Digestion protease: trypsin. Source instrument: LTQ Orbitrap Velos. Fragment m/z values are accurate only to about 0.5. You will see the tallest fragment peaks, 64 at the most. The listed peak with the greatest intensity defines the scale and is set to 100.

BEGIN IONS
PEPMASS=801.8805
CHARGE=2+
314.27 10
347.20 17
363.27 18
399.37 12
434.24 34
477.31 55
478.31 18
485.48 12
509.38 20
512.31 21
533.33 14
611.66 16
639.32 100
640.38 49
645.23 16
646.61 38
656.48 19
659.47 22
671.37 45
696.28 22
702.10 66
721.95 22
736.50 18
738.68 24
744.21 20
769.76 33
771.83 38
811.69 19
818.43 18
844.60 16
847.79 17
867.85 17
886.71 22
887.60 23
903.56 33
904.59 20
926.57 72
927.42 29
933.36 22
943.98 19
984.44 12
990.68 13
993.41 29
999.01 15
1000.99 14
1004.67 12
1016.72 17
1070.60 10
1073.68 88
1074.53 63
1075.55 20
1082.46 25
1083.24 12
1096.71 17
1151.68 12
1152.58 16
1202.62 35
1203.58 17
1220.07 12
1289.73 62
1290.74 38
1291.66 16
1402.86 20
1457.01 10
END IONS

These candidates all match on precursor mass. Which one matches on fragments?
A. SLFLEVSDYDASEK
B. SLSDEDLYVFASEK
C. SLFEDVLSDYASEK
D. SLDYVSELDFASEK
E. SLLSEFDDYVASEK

Option: E; peptide: SLLSEFDDYVASEK. Matches among the b and y ions: 5 for A, 6 for B, 6 for C, 6 for D and 15 for E.

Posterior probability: 0.99
Fragment ions: 314.27: b3, 363.27: y3, 434.24: y4, 512.31: b5-H2O, 533.33: y5, 659.47: b6-H2O, 702.10: y12^2, 926.57: y8, 927.42: y8 isotope, 1070.60: b9, 1073.68: y9, 1074.53: y9 isotope, 1151.68: b10-H2O, 1202.62: y10, 1203.58: y10 isotope, 1289.73: y11, 1290.74: y11 isotope, 1402.86: y12